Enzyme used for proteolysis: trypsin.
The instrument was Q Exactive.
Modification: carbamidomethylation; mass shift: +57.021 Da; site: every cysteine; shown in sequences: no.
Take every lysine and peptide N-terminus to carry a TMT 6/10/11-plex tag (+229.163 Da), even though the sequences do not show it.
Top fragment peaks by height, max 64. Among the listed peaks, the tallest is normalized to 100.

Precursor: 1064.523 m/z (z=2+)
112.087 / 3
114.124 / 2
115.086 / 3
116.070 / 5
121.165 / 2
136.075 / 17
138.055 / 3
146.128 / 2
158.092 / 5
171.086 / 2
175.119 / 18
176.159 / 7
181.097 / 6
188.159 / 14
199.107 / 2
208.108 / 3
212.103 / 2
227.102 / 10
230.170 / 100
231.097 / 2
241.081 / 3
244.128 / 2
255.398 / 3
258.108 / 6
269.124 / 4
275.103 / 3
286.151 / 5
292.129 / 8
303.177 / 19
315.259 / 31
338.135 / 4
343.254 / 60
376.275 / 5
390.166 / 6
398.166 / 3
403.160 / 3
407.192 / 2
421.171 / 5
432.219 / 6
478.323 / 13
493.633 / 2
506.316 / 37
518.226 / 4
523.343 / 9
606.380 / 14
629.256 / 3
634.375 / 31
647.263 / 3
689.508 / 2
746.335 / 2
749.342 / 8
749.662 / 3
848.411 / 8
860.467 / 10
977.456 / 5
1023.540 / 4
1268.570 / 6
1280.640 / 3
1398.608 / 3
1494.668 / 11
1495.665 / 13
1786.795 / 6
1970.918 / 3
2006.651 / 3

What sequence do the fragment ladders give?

Precursor at m/z 1064.523 and 2+, hence neutral mass 2127.031 Da.

y ions: C-terminus first, starting mass water plus a proton (19.018):
y1 175.119: +156.101 = R
y2 303.177: +128.058 = Q
y3 432.219: +129.042 = E
y ion 749.342: +317.123 = perhaps M + W (order unknown)
y ion 848.411: +99.069 = V
y ion 977.456: +129.045 = E
y ion 1268.570: +291.114 = perhaps Q + Y (order unknown)
y ion 1494.668: +226.098 = perhaps E + P (order unknown)
Spacing between the final y ion and MH+: 633.37 = an unresolved gap

Reading the b ions from the N-terminus, with a proton (1.007) as the start:
b1 343.254: +342.247 = L/I with the terminal +229.16
b2 506.316: +163.062 = Y
b3 634.375: +128.059 = Q
b5 860.467: +226.092 = perhaps E + P (order unknown)
b6 1023.540: +163.073 = Y
b8 1280.640: +257.100 = perhaps A + W, or C(+57.02) + P, or E + Q (order unknown)

Across the two ladders, b 1023.540 to the complement of y 977.456: 128.05 = Q

That gives LYQ<gap 226.092>YQEV<gap 317.123>EQR; these steps do not settle the rest. I and L are not distinguished.

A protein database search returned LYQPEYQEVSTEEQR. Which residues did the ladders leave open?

226.092 = PE (calculated 226.095)
317.123 = STE (calculated 317.122)
Peptide mass: 2127.032 Da (calculated).

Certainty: almost certain
Peak annotations: y1 175.12 | y2 303.18 | y3 432.22 | y6 749.34 | y7 848.41 | y8 977.46 | y10 1268.57 | y12 1494.67 | b1 343.25 | b2 506.32 | b3 634.38 | b5 860.47 | b6 1023.54 | b8 1280.64 | y1-NH3 158.09 | y2-NH3 286.15 | a1 315.26 | a2 478.32 | a3 606.38 | int PE-CO 199.11 | int PE 227.10 | int TE 231.10 | int QE 258.11 | int YQ 292.13 | int PEY 390.17 | int EYQ-H2O 403.16 | int EYQ 421.17 | int YQPE 518.23 | int PEYQE 647.26 | int PEYQEV 746.34 | Imm-R-NH3 112.09 | Imm-Y 136.08 | cleaved tag 230.17 | y12 isotope 1495.67